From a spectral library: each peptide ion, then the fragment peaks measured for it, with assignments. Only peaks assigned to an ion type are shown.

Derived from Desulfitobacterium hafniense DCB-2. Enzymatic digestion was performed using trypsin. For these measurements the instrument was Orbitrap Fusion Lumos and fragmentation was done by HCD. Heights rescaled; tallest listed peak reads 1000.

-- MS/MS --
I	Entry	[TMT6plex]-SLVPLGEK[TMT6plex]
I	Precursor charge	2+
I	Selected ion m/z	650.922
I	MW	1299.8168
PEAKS
230.172 : 1000 tag ion
289.210 : 105 a1
317.205 : 222 b1
376.279 : 437 y1
402.296 : 170 a2
430.291 : 540 b2
501.365 : 151 a3
529.360 : 423 b3
562.346 : 166 y3
772.484 : 716 y5
871.555 : 74 y6
Probability: 90%